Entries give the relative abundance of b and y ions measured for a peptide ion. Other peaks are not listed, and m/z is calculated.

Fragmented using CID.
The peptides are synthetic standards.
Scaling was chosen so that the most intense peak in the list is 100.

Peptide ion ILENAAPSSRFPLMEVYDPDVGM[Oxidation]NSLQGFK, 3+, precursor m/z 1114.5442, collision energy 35
1308.625[100] (y12) | 1096.546[99] (y10) | 1017.504[75] (b18^2) | 1365.649[69] (y24^2)
1423.652[64] (y13) | 997.477[54] (y9) | 654.816[52] (y12^2) | 1078.506[32] (y19^2)
878.459[30] (b16^2) | 1173.078[25] (b21^2) | 828.924[21] (b15^2) | 1066.030[19] (b19^2)
1186.621[19] (b11) | 1496.215[19] (b27^2) | 1586.716[18] (y14) | 1039.553[17] (b10)
959.990[16] (b17^2) | 1598.260[14] (b29^2) | 712.330[13] (y13^2) | 940.456[13] (y8)
973.437[12] (y17^2) | 793.420[11] (y7) | 1527.799[11] (b14) | 612.335[10] (b6)
907.917[10] (y16^2) | 1211.573[10] (y11) | 1332.128[10] (b24^2) | 1493.707[10] (y27^2)
1401.167[9] (y25^2) | 679.377[8] (y6) | 764.403[8] (b14^2) | 1201.589[8] (b22^2)
1396.758[8] (b13) | 1432.186[8] (b26^2) | 1436.686[8] (y26^2) | 796.420[7] (b8)
1558.229[7] (y28^2) | 593.814[6] (b11^2) | 1273.606[6] (y22^2) | 1524.726[6] (b28^2)
1755.910[6] (b16) | 541.298[5] (b5) | 642.341[5] (b12^2) | 709.388[5] (b7)
843.396[5] (y15^2) | 1152.040[5] (y20^2) | 1230.090[5] (y21^2) | 1275.106[5] (b23^2)
1918.973[5] (b17) | 351.203[4] (y3) | 499.242[4] (y9^2) | 883.452[4] (b9)
1029.979[4] (y18^2) | 1375.644[4] (b25^2) | 1685.784[4] (y15) | 479.261[3] (y4)
592.345[3] (y5) | 606.290[3] (y11^2) | 1283.674[3] (b12) | 1656.841[3] (b15)
397.214[2] (y7^2) | 520.280[2] (b10^2) | 1123.544[2] (b20^2) | 1317.122[2] (y23^2)
1614.771[2] (y29^2) | 470.261[1] (b4)

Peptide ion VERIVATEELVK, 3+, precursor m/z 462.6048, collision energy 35
570.817[100] (b10^2) | 718.398[95] (y6) | 597.372[82] (b5) | 617.350[82] (y5)
643.869[82] (y11^2) | 789.435[82] (y7) | 359.265[68] (y3) | 299.190[66] (b5^2)
579.348[50] (y10^2) | 498.303[48] (b4) | 620.351[45] (b11^2) | 668.409[41] (b6)
488.308[39] (y4) | 444.755[36] (y8^2) | 395.221[34] (y7^2) | 385.219[32] (b3)
334.708[27] (b6^2) | 449.753[20] (b8^2) | 147.113[18] (y1) | 229.118[16] (b2)
514.275[14] (b9^2) | 246.181[11] (y2) | 249.655[9] (b4^2) | 501.298[7] (y9^2)
769.457[7] (b7) | 244.658[5] (y4^2) | 309.179[5] (y5^2)

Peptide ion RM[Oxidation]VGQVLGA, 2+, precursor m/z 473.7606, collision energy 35
400.726[100] (b7^2) | 429.237[73] (b8^2) | 687.361[46] (b6) | 800.445[35] (b7)
260.160[18] (y3) | 344.184[11] (b6^2) | 588.292[9] (b5) | 147.076[8] (y2)
359.229[7] (y4) | 403.212[3] (b3) | 544.309[3] (y6) | 643.377[3] (y7)
304.144[2] (b2) | 460.234[1] (b4)

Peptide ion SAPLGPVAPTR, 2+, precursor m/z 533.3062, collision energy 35
454.272[100] (y9^2) | 640.378[14] (y6) | 697.399[10] (y7) | 426.235[7] (b5)
369.213[3] (b4) | 373.219[2] (y3) | 693.393[2] (b8) | 907.536[2] (y9)
256.129[1] (b3) | 444.257[1] (y4)

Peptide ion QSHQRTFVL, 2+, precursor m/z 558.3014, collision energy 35
492.754[100] (b8^2) | 450.756[71] (y7^2) | 443.220[29] (b7^2) | 479.286[24] (y4)
231.170[10] (y2) | 763.446[10] (y6) | 494.272[5] (y8^2) | 885.433[5] (b7)
900.505[5] (y7)

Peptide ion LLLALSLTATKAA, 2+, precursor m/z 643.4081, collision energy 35
598.884[100] (b12^2) | 563.366[55] (b11^2) | 1125.724[22] (b11) | 524.381[13] (b5)
997.629[10] (b10) | 562.320[6] (y6) | 611.413[6] (b6) | 724.497[6] (b7)
762.436[5] (y8) | 411.297[4] (b4) | 825.544[4] (b8) | 461.272[3] (y5)
896.582[3] (b9) | 227.175[2] (b2) | 289.187[2] (y3) | 340.259[2] (b3)
390.235[2] (y4) | 675.404[2] (y7) | 875.520[2] (y9) | 946.557[2] (y10)
1059.641[2] (y11)

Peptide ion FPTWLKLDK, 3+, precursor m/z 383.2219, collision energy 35
500.795[100] (y8^2) | 501.276[78] (b8^2) | 452.269[31] (y7^2) | 375.224[6] (y3)
346.176[5] (b3) | 245.128[4] (b2) | 443.763[3] (b7^2) | 802.482[3] (y6)
147.113[2] (y1) | 401.745[2] (y6^2) | 503.319[2] (y4) | 616.403[2] (y5)

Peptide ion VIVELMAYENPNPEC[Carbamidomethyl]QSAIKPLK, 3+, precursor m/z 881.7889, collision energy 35
944.467[100] (y16^2) | 979.986[90] (y17^2) | 1045.506[85] (y18^2) | 862.935[58] (y15^2)
741.393[55] (y13^2) | 798.414[53] (y14^2) | 1216.103[51] (y21^2) | 1166.569[29] (y20^2)
1102.048[27] (y19^2) | 756.432[20] (b7) | 919.496[15] (b8) | 1048.538[13] (b9)
685.395[12] (b6) | 1162.581[11] (b10) | 635.845[10] (y11^2) | 554.355[7] (b5)
692.866[7] (y12^2) | 441.271[4] (b4) | 485.345[3] (y4) | 312.228[2] (b3)
357.250[2] (y3) | 587.318[2] (y10^2) | 1259.634[2] (b11) | 1373.677[2] (b12)
442.782[1] (y8^2) | 1249.127[1] (b22^2)

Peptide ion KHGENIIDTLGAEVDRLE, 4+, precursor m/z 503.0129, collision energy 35
689.852[100] (b13^2) | 589.812[84] (b11^2) | 532.273[76] (y4) | 631.341[55] (y5)
460.237[51] (b13^3) | 583.636[51] (b16^3) | 561.301[48] (b10^2) | 417.246[47] (y3)
625.330[47] (b12^2) | 493.260[30] (b14^3) | 316.174[26] (y5^2) | 874.950[21] (b16^2)
760.384[14] (y6) | 393.544[11] (b11^3) | 380.695[10] (y6^2) | 444.725[10] (y8^2)
621.330[9] (b17^3) | 454.235[7] (b8^2) | 416.214[6] (y7^2) | 261.145[4] (y2)
148.060[3] (y1) | 374.536[3] (b10^3) | 396.722[3] (b7^2) | 531.602[3] (b15^3)
340.180[2] (b6^2) | 679.352[2] (b6) | 888.442[2] (y8) | 739.386[1] (b14^2)

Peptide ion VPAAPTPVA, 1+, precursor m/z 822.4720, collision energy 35
484.277[100] (y5) | 733.424[85] (b8) | 537.303[79] (b6) | 286.176[52] (y3)
555.314[41] (y6) | 723.404[26] (y8) | 339.203[12] (b4) | 626.351[9] (y7)
634.356[9] (b7) | 387.224[6] (y4) | 436.255[6] (b5) | 268.166[1] (b3)